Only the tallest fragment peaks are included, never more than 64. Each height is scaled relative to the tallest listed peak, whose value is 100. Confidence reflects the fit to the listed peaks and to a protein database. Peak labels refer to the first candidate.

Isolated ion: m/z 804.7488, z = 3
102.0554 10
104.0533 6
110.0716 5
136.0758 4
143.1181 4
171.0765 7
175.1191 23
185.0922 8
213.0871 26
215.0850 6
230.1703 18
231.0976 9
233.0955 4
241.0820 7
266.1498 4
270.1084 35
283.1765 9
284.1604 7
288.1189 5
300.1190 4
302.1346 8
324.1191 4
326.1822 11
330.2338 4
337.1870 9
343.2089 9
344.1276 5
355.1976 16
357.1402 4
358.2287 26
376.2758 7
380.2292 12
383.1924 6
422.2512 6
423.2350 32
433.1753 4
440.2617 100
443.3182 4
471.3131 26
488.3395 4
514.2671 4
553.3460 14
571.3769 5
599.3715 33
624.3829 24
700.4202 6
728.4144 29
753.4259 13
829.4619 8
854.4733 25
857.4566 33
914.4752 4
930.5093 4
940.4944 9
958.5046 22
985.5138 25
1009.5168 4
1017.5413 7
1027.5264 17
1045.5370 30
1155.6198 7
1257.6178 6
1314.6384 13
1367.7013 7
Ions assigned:
  102.0554 immonium E
  104.0533 immonium M
  175.1191 y1
  185.0922 internal SP
  213.0871 internal PD
  215.0850 internal MT-H2O
  230.1703 tag ion
  231.0976 internal ET
  233.0955 internal MT
  266.1498 internal PPA
  270.1084 internal PDG
  300.1190 internal SPD
  302.1346 internal TEA
  326.1822 y3-NH3
  330.2338 a1
  343.2089 y3
  357.1402 internal SPDG
  358.2287 b1
  383.1924 internal PDGI
  422.2512 y4-H2O
  423.2350 y4-NH3
  433.1753 internal MTEA
  440.2617 y4
  443.3182 a2
  471.3131 b2
  553.3460 y5
  571.3769 a3
  599.3715 b3
  624.3829 y6
  700.4202 a4
  728.4144 b4
  753.4259 y7
  829.4619 a5
  854.4733 y8
  857.4566 b5
  930.5093 a6
  940.4944 b6-H2O
  958.5046 b6
  985.5138 y9
  1017.5413 a7
  1027.5264 b7-H2O
  1045.5370 b7
  1155.6198 y11
  1257.6178 b9
  1314.6384 b10
  1367.7013 y13
Candidate sequences:
* (+229.16)-QLQEETSPDGIMTEALPPAR: almost certain
Modified residues: a TMT 6/10/11-plex tag on the N-terminus; Formula: C100[13C]4H171N26[15N]O36S; Theoretical neutral mass: 2411.2205 Da; Precursor error: +1.7 ppm; Share of listed intensity explained: 86%; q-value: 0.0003; From protein: NADH dehydrogenase [ubiquinone] 1 beta subcomplex subunit 9 (Ndufb9, Q9CQJ8); Residues: 139-158; Observed mass: 2411.225 Da; Order not shown by the fragments: P8-D9, P18-A19

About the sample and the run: Biological source: Mus musculus. Recorded for this sample: material: heart; mixed conditions: sexes and strains or genotypes in one TMT set; fraction: 3. Cleavage enzyme: trypsin. These are HCD spectra acquired on Q Exactive HF.